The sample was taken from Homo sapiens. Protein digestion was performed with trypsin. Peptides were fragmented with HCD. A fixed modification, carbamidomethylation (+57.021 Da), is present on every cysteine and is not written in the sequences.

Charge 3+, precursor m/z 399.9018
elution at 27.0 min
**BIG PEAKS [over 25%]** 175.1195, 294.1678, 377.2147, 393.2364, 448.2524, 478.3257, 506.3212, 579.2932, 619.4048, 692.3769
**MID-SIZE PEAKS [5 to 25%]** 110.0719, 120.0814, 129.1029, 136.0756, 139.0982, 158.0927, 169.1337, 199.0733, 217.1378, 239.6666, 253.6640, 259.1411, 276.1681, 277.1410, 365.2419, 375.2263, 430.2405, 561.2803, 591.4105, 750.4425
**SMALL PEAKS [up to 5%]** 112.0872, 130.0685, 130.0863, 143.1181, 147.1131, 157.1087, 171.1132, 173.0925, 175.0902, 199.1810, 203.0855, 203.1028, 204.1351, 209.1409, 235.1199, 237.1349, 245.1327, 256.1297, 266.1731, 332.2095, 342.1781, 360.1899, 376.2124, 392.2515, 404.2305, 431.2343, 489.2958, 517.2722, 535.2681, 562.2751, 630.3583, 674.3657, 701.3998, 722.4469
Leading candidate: RHVLLMATTR
Confidence: 0.99
Formula: C51H92N18O13S; Precursor error: +2.0 ppm; Share of listed intensity explained: 87%; Protein: Carbohydrate sulfotransferase 3 (CHST3, Q7LGC8); Position in protein: 133-142; Precursor neutral mass: 1196.684 Da
Peak annotations:
110.07	imm H
112.09	imm R-NH3
157.11	y1-H2O
158.09	y1-NH3
173.09	internal AT
175.09	internal MA-CO
175.12	y1
203.09	internal MA
203.10	internal TT
209.14	internal HV-CO
217.14	internal LM-CO
237.13	internal HV
245.13	internal LM
253.66	b4 2+
259.14	y2-NH3
266.17	a2
276.17	y2
277.14	b2-NH3
294.17	b2
360.19	y3-NH3
365.24	a3
375.23	b3-H2O
376.21	b3-NH3
377.21	y3
393.24	b3
430.24	y4-H2O
448.25	y4
478.33	a4
489.30	b4-NH3
506.32	b4
561.28	y5-H2O
579.29	y5
591.41	a5
619.40	b5
674.37	y6-H2O
692.38	y6
722.45	a6
750.44	b6